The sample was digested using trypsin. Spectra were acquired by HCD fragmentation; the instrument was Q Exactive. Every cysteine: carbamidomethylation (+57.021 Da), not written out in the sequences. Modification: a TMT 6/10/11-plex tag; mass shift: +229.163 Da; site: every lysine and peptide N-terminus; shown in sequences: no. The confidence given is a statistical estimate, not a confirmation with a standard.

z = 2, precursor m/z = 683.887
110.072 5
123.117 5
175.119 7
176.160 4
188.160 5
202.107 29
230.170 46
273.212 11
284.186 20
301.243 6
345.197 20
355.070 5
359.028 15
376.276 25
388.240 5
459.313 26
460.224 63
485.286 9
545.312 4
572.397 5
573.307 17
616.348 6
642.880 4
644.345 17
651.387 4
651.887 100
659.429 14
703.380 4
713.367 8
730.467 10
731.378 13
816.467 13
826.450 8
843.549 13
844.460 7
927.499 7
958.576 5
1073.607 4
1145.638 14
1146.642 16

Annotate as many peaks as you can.
376.276 y1; 345.197 b1; 460.224 b2; 573.307 b3; 644.345 b4; 731.378 b5; 844.460 b6; 459.313 y2-CH4SO; 572.397 y3-CH4SO; 659.429 y4-CH4SO; 730.467 y5-CH4SO; 843.549 y6-CH4SO; 958.576 y7-CH4SO; 713.367 b5-H2O; 826.450 b6-H2O; 927.499 b7-CH4SO; 545.312 a3; 616.348 a4; 703.380 a5; 816.467 a6; 651.887 precursor-CH4SO++; 230.170 cleaved tag

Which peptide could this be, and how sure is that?
DDLASIM[+15.9949]K, 0.99

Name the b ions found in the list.
b1, b2, b3, b4, b5 and b6.

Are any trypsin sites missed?
No missed cleavages.